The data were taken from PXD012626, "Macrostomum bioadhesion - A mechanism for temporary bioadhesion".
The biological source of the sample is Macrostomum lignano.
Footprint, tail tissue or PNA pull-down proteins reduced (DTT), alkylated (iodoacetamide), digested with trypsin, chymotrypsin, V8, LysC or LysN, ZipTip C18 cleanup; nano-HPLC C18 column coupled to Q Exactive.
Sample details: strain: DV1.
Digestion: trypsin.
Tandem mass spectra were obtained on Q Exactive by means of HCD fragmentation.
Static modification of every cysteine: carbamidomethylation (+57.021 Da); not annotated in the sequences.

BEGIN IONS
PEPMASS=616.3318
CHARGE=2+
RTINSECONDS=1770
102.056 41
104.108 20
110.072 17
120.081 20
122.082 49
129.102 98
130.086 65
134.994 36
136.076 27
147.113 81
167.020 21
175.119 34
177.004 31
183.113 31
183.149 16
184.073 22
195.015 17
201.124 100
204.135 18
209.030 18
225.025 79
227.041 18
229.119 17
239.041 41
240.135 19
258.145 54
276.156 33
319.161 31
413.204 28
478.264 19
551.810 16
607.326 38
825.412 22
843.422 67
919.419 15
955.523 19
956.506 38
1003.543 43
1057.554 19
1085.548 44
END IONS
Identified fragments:
  147.113 y1 +K
  276.156 y2 +E
  1003.543 y8
  551.810 y9(2+) +V
  229.119 b2 +EV
  843.422 b7
  956.506 b8 +I
  1085.548 b9 +E
  129.102 y1-H2O
  130.086 y1-NH3
  258.145 y2-H2O
  825.412 b7-H2O
  102.056 a1
  201.124 a2
  1057.554 a9
  607.326 precursor-H2O(2+)
Likeliest peptide: EVSLREEIEK - 99%
PTMs: none; Chemical formula: C52H90N14O20; Mass error: +2.8 ppm; Matched intensity: 54%; Bond coverage: 5 of 9; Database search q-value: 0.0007; Protein: Thymosin beta (BOX15_Mlig016979g1, A0A267DFY6); Protein's organism: Macrostomum lignano; Residues whose order the peaks leave open: S3-E7